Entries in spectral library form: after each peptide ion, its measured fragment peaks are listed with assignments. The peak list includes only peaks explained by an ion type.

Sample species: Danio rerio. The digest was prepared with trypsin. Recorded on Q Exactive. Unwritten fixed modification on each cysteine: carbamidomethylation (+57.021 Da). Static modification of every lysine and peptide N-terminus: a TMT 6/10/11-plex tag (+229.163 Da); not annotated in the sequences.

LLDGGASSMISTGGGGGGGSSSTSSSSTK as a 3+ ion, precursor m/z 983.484
104.053 (20) <imm. M>;
230.170 (73) <tag ion>;
315.260 (9) <a1>;
343.254 (27) <b1>;
376.276 (43) <y1>;
456.339 (20) <b2>;
477.324 (34) <y2>;
564.356 (58) <y3>;
571.365 (93) <b3>;
628.390 (11) <b4>;
651.388 (79) <y4>;
685.409 (69) <b5>;
728.451 (12) <a6>;
738.422 (65) <y5>;
756.444 (57) <b6>;
825.455 (97) <y6>;
843.480 (38) <b7>;
902.515 (22) <a8>;
912.501 (71) <b8-H2O>;
926.501 (35) <y7>;
930.509 (90) <b8>;
1013.531 (38) <y8>;
1033.555 (20) <a9>;
1043.541 (32) <b9-H2O>;
1061.550 (100) <b9>;
1100.564 (28) <y9>;
1146.636 (7) <a10>;
1174.638 (53) <b10>;
1187.595 (17) <y10>;
1261.668 (10) <b11>;
1301.636 (22) <y12>;
1358.665 (21) <y13>;
1472.699 (9) <y15>;
1586.738 (22) <y17>
Reliability: firm, 99%

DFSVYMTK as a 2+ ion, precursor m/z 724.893
230.170 (100) <tag ion>;
345.196 (27) <b1>;
376.277 (13) <y1>;
579.300 (16) <b3>;
650.371 (15) <a4>;
678.368 (18) <b4>
Reliability: firm, 99%

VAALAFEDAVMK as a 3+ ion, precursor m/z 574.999
120.081 (100) <imm. F>;
230.171 (35) <tag ion>;
277.119 (7) <int(FE)>;
376.277 (19) <y1>;
400.277 (8) <b2>;
471.314 (46) <b3>;
507.318 (39) <y2>;
584.399 (50) <b4>;
606.389 (12) <y3>;
655.437 (54) <b5>;
677.422 (7) <y4>
Reliability: firm, 99%

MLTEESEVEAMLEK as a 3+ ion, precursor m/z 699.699
102.056 (34) <imm. E>;
230.171 (100) <tag ion>;
361.213 (22) <b1>;
376.277 (31) <y1>;
474.296 (19) <b2>;
505.319 (95) <y2>;
618.406 (66) <y3>;
833.430 (62) <b5>;
902.452 (22) <b6-H2O>;
920.462 (56) <b6>;
1049.500 (86) <b7>
Reliability: firm, 99%